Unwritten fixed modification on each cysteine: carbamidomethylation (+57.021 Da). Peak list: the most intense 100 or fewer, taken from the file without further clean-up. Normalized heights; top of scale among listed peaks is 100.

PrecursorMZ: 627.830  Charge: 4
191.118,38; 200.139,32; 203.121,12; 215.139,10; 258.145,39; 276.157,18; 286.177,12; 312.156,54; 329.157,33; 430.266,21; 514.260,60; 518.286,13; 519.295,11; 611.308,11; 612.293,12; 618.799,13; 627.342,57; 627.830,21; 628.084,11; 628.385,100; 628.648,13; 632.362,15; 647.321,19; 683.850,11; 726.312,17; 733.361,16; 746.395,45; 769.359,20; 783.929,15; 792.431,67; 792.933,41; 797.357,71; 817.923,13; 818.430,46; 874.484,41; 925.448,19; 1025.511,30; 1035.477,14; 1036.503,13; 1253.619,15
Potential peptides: {"DGRPGENAKPVDLDAVKVELEEK": "very likely, 90%"}
Modifications: none
Formula: C107H178N30O39
Cleavages seen: 10 of 22
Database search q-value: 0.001
Protein's organism: Caenorhabditis elegans
Precursor neutral mass: 2507.291 Da
Order taken from the database: D1-R3, P4-N7, P10-D12, L13-V16, L20-E21, E22-K23
Fragment assignments: y2 at 276.157; y4 at 518.286; y5 at 647.321; y6 at 746.395; y7 at 874.484; y14²⁺ at 792.431; b3 at 329.157; b7 at 726.312; b8 at 797.357; b9 at 925.448; b12²⁺ at 618.799; b16²⁺ at 817.923; y2-H2O at 258.145; y14-NH3²⁺ at 783.929; a8 at 769.359; parent⁴⁺ at 627.830; int AK at 200.139; int PVD at 312.156; int PVDLDA at 611.308; parent⁴⁺+i at 628.084; y14²⁺+i at 792.933

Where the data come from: The sample was obtained from Caenorhabditis elegans. Sample conditions: material: whole animals, neuronal proteins labelled by TurboID; genotype: pan-neuronal pkc-1(A160E) gain of function; pan-neuronal TurboID; time: young adult; extract: streptavidin-enriched proteins, total peptides. Proteins were subjected to digestion with trypsin. Which instrument and fragmentation? Q Exactive HF and HCD.